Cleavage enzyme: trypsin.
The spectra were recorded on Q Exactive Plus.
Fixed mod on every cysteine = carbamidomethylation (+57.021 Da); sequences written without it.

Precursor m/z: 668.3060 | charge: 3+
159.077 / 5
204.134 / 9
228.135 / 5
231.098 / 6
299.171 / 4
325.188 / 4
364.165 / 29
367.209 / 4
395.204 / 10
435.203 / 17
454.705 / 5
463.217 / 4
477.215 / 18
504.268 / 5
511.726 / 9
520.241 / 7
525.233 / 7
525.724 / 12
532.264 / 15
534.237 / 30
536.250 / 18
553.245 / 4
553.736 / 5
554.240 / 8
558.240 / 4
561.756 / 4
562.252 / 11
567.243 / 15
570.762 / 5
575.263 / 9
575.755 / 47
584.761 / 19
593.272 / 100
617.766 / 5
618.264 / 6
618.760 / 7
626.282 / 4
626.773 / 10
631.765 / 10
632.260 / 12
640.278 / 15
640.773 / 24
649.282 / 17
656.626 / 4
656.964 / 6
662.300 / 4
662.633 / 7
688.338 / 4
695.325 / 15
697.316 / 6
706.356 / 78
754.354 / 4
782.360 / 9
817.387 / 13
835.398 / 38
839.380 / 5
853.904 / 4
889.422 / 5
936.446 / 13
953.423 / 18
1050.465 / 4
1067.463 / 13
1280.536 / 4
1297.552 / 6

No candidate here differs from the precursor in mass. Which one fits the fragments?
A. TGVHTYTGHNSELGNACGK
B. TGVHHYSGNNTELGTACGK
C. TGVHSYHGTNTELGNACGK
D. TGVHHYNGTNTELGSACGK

Option B, TGVHHYSGNNTELGTACGK. The counts of b and y ions that match are 7 for A, 21 for B, 7 for C and 7 for D.

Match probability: 99%
Peaks accounted for:
159.077  b(2)
204.134  y(2)
231.098  internal TE
364.165  y(3)
367.209  a(4)
395.204  b(4)
435.203  y(4)
477.215  b(9)++
504.268  a(5)
525.233  b(10)-H2O++
525.724  b(10)-NH3++
532.264  b(5)
534.237  b(10)++
536.250  y(5)
575.263  y(6)-H2O
575.755  b(11)-H2O++
584.761  b(11)++
593.272  y(6)
640.278  b(12)-H2O++
640.773  b(12)-NH3++
649.282  b(12)++
662.300  parent-H2O+++
662.633  parent-NH3+++
695.325  b(6)
697.316  b(13)-NH3++
706.356  y(7)
782.360  b(7)
817.387  y(8)-H2O
835.398  y(8)
839.380  b(8)
936.446  y(9)
953.423  b(9)
1067.463  b(10)
1280.536  b(12)-NH3
1297.552  b(12)